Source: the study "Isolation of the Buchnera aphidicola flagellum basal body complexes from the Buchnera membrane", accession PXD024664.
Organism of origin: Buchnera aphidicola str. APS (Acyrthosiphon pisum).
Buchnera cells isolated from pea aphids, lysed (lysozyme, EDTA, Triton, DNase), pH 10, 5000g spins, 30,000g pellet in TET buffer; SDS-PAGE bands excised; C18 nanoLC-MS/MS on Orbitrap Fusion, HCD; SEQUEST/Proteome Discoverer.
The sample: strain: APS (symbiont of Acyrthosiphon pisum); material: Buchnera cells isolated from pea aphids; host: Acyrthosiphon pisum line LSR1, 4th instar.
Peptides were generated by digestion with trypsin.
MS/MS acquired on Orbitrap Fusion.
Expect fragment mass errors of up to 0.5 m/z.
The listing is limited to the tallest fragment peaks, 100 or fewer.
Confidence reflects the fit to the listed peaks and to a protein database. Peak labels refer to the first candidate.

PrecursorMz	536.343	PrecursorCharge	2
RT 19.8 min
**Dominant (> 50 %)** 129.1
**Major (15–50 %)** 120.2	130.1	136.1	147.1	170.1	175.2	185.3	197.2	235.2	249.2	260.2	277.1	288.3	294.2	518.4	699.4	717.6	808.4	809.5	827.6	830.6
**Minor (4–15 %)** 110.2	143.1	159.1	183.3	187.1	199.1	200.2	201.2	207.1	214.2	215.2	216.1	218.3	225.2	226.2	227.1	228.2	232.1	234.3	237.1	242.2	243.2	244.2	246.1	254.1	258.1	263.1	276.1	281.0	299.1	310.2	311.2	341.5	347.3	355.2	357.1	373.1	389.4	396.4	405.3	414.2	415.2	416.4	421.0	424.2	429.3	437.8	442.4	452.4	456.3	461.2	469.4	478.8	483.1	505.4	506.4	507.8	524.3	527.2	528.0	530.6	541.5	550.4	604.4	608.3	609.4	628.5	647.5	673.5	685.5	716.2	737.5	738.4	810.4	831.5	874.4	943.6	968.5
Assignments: 147.1 is y1 | 276.1 is y2 | 389.4 is y3 | 246.1 is y4++ | 604.4 is y5 | 717.6 is y6 | 830.6 is y7 | 943.6 is y8 | 242.2 is b2 | 355.2 is b3 | 129.1 is y1-H2O | 225.2 is b2-NH3 | 214.2 is a2 | 831.5 is y7 M+1
Ranking: {"KILINTIEK": "99%"}
PTMs: none
Molecular formula: C49H90N12O14
Theoretical neutral mass: 1070.6699 Da
Share of listed intensity explained: 21%
Cleavages seen: 8 of 8
Precursor neutral mass: 1070.671 Da
Order not shown by the fragments: none